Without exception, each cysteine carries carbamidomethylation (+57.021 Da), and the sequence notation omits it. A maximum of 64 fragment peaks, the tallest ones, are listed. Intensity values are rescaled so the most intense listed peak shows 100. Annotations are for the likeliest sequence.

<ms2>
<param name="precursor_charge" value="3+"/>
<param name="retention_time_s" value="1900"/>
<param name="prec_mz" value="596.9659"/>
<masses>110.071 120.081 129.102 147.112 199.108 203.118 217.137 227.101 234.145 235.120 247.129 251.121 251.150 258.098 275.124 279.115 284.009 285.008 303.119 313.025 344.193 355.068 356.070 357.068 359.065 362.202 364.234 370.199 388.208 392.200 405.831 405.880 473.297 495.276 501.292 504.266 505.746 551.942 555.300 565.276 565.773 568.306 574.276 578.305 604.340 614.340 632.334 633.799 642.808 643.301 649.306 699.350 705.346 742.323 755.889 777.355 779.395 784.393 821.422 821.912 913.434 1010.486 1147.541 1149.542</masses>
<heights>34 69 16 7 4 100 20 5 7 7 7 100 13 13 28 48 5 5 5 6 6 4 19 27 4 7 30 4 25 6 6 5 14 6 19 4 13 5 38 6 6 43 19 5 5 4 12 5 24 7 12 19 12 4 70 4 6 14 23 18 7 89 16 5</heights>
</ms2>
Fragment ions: 147.112 y1 +K, 234.145 y2 +S, 362.202 y3 +Q, 784.393 y7, 913.434 y8 +E, 1010.486 y9 +P, 505.746 y9^2, 1147.541 y10 +H, 574.276 y10^2, 642.808 y11^2 +H, 699.350 y12^2 +I, 755.889 y13^2 +I, 279.115 b2 +FM, 392.200 b3 +I, 779.395 b6 +IHH, 129.102 y1-H2O, 344.193 y3-H2O, 578.305 y5-H2O, 565.276 y10-H2O^2, 633.799 y11-H2O^2, 705.346 b12-H2O^2, 251.121 a2, 199.108 int. TP, 227.101 int. PE, 235.120 int. HP, 247.129 int. HH-CO, 251.150 int. IH, 275.124 int. HH, 364.234 int. IIH, 388.208 int. IHH, 495.276 int. MIIH, 501.292 int. IIHH, 110.071 immonium H, 120.081 immonium F, 565.773 y10-H2O^2 13C
Leading candidate: FMIIHHPESTPHQSK
Probability: 0.99
Precursor error: -1.0 ppm; Intensity explained: 64%; Backbone bonds with an ion: 10 of 14; Protein match: Beta-taxilin (TXLNB, Q8N3L3); Organism: Homo sapiens; Measured neutral mass: 1787.876 Da; Order not shown by the fragments: F1-M2, S9-H12

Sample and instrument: Organism(s): Homo sapiens. Ions fragmented via HCD.